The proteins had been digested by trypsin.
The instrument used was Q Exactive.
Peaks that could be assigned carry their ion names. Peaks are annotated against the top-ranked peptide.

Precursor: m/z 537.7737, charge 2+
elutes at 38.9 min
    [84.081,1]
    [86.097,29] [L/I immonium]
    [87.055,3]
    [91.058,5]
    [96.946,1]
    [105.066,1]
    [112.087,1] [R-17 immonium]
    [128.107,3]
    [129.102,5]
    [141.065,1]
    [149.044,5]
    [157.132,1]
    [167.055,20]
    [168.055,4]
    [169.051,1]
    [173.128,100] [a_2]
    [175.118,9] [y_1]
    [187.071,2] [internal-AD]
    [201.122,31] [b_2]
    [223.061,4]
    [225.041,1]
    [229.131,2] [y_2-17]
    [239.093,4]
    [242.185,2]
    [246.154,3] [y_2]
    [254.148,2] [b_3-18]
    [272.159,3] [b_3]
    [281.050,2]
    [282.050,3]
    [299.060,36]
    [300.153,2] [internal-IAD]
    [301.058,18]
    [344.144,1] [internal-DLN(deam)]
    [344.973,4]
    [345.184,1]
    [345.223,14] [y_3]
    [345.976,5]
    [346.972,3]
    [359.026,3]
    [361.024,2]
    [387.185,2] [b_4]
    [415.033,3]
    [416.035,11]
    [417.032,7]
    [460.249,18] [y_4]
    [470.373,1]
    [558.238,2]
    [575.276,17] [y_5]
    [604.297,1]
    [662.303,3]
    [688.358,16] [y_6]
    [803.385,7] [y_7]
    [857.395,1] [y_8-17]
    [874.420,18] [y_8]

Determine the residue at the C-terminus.
Arginine [R].

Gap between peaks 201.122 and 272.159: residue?
Observed difference: 71.037. Matching residue: alanine (A). Residue mass: 71.037.

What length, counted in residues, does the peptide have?
The peptide is 10 residues long.

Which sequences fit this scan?
SIADLN(deam)DVAR
Assignment confidence: secure
Next best: nothing close

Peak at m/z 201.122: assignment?
The ion b_2 accounts for m/z 201.122: the first 2 residues (SI), charge 1+.